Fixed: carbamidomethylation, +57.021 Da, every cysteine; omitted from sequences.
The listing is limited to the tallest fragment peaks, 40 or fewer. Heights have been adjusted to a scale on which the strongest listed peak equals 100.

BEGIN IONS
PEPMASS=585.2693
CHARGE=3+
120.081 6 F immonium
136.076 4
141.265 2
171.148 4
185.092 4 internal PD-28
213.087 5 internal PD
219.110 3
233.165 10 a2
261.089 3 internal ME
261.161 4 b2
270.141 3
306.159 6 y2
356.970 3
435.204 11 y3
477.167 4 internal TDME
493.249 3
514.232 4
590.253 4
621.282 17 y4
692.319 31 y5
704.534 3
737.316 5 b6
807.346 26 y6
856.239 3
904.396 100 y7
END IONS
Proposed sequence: LFTDMELPDAWEMR (very strong)
Mods: none | Monoisotopic mass: 1752.7851 Da | Matched intensity: 86% | Bonds covered: 8 of 13 | Order not fixed by the main ion series: L1-F2, T3-E6, M13-R14

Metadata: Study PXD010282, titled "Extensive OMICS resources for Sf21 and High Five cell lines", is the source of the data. Species in the dataset: Spodoptera frugiperda and Trichoplusia ni. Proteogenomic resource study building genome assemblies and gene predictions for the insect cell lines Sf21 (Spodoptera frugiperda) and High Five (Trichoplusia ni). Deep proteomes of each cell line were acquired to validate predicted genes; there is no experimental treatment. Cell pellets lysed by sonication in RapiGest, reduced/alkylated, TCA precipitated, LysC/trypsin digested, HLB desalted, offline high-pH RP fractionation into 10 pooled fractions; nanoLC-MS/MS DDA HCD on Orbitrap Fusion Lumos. Digestion: trypsin. The software merged each recognised isotope cluster into one peak at charge 1.